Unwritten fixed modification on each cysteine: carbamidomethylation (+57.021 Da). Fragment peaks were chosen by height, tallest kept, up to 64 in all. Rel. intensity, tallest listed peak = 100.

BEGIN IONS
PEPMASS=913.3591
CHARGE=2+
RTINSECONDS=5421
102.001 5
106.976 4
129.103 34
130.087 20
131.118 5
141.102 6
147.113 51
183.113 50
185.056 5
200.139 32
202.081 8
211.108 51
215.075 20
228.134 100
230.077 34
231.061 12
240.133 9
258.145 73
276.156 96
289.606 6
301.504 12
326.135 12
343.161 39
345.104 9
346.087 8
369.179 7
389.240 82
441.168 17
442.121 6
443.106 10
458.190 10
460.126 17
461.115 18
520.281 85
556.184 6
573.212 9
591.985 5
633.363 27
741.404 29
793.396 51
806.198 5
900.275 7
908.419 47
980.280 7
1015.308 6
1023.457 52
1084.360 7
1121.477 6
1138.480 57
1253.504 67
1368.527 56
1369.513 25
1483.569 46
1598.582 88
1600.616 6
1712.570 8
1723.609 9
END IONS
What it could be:
1) LNDDDDDDDCLMIEK (prob. 0.99)
Modifications: only the fixed ones
Chemical formula: C71H112N18O34S2
Mass error: +0.4 ppm
Matched intensity: 83%
Cleavages seen: 13 of 14
Assignments: 147.113 [y1], 276.156 [y2], 389.240 [y3], 520.281 [y4], 633.363 [y5], 793.396 [y6], 908.419 [y7], 1023.457 [y8], 1138.480 [y9], 1253.504 [y10], 1368.527 [y11], 1483.569 [y12], 1598.582 [y13], 228.134 [b2], 343.161 [b3], 458.190 [b4], 573.212 [b5], 129.103 [y1-H2O], 130.087 [y1-NH3], 258.145 [y2-H2O], 211.108 [b2-NH3], 326.135 [b3-NH3], 441.168 [b4-NH3], 556.184 [b5-NH3], 900.275 [b8-H2O], 1015.308 [b9-H2O], 200.139 [a2], 202.081 [int. ND-CO], 230.077 [int. ND], 231.061 [int. DD], 345.104 [int. NDD], 346.087 [int. DDD], 461.115 [int. DDDD]

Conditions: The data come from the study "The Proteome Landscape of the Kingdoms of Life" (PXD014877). The sample: organism: Gallus gallus; fraction: high-pH fraction 7. Proteins were subjected to digestion with trypsin. Spectra from Q Exactive, fragmentation method HCD.